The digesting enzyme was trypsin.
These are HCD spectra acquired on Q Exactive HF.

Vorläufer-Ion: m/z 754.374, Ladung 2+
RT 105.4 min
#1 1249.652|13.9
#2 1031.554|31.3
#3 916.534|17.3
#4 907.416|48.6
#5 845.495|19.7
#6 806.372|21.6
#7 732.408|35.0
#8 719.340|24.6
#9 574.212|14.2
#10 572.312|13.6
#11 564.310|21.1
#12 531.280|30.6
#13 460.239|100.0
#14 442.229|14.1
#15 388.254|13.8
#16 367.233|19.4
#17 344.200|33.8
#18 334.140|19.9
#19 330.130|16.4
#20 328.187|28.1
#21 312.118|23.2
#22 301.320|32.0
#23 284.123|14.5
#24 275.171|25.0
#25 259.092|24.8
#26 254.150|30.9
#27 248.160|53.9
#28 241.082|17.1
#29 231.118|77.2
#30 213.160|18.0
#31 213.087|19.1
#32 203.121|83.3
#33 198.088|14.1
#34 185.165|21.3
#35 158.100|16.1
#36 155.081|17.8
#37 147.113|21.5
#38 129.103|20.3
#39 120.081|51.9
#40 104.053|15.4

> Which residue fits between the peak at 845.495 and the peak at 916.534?
The interval measures 71.039 and matches alanine (A), residue mass 71.037.

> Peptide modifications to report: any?
No, none to report.

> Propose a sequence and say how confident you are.
EEAFDAICQLIAGK, probability 99%

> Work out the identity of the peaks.
120.081: immonium F, 732.408: y7, 1031.554: y10, 275.171: y3, 259.092: b2, 312.118: b3-18, 147.113: y1, 129.103: y1-18, 334.140: int. AFD, 845.495: y8, 916.534: y9, 241.082: b2-18, 330.130: b3, 574.212: b5-18, 1249.652: y12, 388.254: y4

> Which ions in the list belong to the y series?
y1, y3, y4, y7, y8, y9, y10 and y12.